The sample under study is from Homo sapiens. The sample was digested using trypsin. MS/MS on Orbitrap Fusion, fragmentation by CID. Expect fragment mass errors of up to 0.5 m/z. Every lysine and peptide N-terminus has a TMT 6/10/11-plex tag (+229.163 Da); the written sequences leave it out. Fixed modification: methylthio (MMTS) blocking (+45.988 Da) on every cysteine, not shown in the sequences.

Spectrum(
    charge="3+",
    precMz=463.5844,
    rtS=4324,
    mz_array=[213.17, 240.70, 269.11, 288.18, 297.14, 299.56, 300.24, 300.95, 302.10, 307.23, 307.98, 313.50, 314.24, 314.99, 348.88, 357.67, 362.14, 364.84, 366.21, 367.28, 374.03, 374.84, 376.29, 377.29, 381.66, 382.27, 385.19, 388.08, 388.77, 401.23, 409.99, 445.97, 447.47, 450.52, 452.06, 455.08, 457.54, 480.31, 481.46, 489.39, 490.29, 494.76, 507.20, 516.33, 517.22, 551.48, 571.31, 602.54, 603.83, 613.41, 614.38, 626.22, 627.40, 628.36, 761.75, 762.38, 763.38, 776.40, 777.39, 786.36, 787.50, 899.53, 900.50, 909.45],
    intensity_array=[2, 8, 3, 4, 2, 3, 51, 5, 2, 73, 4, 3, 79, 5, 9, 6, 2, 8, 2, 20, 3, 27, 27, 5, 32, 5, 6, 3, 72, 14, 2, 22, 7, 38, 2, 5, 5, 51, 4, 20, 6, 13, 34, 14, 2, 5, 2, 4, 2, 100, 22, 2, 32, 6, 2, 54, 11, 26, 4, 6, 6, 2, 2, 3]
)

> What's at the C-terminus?
Arginine, symbol R.

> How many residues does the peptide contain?
Number of residues: 9.

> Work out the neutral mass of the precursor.
Applying (m/z − 1.00728) × 3 yields 1387.731 Da.

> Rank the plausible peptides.
HLFCPDLLR
Confidence: 0.99
Other possibilities: none close

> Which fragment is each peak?
240.70 is b2^2+ | 288.18 is y2 | 307.23 is y5^2+ | 314.24 is b3^2+ | 367.28 is b1 | 381.66 is y6^2+ | 388.77 is b4^2+ | 401.23 is y3 | 480.31 is b2 | 481.46 is b2 M+1 | 494.76 is b6^2+ | 516.33 is y4 | 517.22 is y4 M+1 | 551.48 is b7^2+ | 613.41 is y5 | 614.38 is y5 M+1 | 627.40 is b3 | 628.36 is b3 M+1 | 762.38 is y6 | 763.38 is y6 M+1 | 776.40 is b4 | 777.39 is b4 M+1 | 909.45 is y7